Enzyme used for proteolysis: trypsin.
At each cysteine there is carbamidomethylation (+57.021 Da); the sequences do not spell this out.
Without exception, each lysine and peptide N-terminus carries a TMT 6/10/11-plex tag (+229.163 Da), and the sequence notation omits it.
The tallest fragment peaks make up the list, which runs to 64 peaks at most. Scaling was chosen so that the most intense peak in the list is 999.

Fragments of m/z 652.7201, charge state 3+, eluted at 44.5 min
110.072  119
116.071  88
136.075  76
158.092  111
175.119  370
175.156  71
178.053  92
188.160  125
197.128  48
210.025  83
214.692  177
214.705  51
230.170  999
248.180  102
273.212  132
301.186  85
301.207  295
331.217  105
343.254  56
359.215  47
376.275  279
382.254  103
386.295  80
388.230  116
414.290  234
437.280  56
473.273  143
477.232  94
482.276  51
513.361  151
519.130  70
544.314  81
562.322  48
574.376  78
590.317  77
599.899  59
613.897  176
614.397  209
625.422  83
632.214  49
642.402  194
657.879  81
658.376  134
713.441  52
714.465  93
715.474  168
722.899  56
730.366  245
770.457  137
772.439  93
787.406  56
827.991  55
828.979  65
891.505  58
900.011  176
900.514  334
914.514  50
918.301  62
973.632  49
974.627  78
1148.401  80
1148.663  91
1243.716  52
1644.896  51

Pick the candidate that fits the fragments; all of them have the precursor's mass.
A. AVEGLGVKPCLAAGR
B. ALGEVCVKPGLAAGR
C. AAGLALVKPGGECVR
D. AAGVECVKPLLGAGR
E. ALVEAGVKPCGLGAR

E. In terms of matched b and y ions, the counts are 3 for A, 5 for B, 3 for C, 3 for D and 12 for E.

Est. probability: 99%
Explained peaks: 158.092 (y1-NH3) | 175.119 (y1) | 230.170 (tag ion) | 273.212 (a1) | 301.207 (b1) | 386.295 (a2) | 414.290 (b2) | 513.361 (b3) | 544.314 (y8(2+)) | 613.897 (b8(2+)) | 614.397 (b8(2+) M+1) | 642.402 (b4) | 657.879 (y11(2+)) | 713.441 (b5) | 730.366 (y7) | 770.457 (b6) | 1243.716 (y10)